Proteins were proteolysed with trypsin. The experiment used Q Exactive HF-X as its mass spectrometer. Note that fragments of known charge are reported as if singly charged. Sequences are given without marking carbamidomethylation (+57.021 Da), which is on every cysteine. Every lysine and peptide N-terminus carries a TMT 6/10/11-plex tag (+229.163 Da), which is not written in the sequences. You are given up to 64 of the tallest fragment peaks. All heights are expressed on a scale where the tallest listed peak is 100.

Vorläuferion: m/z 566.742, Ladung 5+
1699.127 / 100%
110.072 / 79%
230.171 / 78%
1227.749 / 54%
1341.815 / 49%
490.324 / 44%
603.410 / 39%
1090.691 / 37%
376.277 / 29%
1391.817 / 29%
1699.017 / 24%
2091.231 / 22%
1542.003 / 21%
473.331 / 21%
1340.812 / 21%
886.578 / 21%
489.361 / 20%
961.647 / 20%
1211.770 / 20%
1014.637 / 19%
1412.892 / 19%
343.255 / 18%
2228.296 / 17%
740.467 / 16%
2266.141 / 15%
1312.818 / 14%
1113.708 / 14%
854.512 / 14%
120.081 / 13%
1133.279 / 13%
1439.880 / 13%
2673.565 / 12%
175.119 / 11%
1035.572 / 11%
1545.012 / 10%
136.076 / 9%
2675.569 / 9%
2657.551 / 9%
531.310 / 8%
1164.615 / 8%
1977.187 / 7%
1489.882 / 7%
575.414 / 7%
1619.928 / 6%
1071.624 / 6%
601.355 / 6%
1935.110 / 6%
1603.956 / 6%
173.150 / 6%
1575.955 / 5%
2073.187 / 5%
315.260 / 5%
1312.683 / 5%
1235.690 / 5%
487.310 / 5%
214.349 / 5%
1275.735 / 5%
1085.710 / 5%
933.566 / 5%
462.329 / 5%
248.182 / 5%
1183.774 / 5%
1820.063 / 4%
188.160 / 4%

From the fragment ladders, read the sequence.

From precursor m/z 566.742 and charge 5+, the neutral mass comes to 2828.674 Da.

y ladder, read from the C-terminal end, beginning with water plus a proton (19.018):
y1 376.277: +357.259 = K(+229.16)
y2 489.361: +113.084 = L/I
y4 961.647: +472.286 = perhaps D + K(+229.16) (order unknown)
y5 1090.691: +129.044 = E
y6 1227.749: +137.058 = H
y8 1489.882: +262.133 = perhaps V + Y (order unknown)
MH+ exceeds the last y ion by 1339.80, corresponding to an unassigned stretch

The b series is read from the N-terminus and starts from a proton (1.007):
b1 343.255: +342.248 = L/I with the terminal +229.16
b2 490.324: +147.069 = F
b3 603.410: +113.086 = L/I
b4 740.467: +137.057 = H
b5 854.512: +114.045 = N
b6 1211.770: +357.258 = K(+229.16)
b7 1340.812: +129.042 = E
b8 1439.880: +99.068 = V

The complement of y 1227.749 lies 163.06 from b 1439.880: Y

What the steps support is LFLHNKEVYHE[gap 472.286]LK; they leave the rest open. Any L could be I.

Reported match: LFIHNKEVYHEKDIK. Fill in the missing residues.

- K[TMT6plex]D: calculated 472.285, observed 472.286
Calculated mass 2828.672 Da; observed 2828.674 Da.

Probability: 0.99
Peak labels: imm. H (110.072) | whole tag (230.171) | y6 (1227.749) | b2 (490.324) | b3 (603.410) | y5 (1090.691) | y1 (376.277) | b7 (1340.812) | y2 (489.361) | y4 (961.647) | b6 (1211.770) | b1 (343.255) | b4 (740.467) | a7 (1312.818) | b5 (854.512) | imm. F (120.081) | b8 (1439.880) | imm. Y (136.076) | y8 (1489.882) | a3 (575.414) | int(NKE) (601.355) | y11-NH3 (2073.187) | a1 (315.260) | int(KE) (487.310) | a2 (462.329) | a6 (1183.774)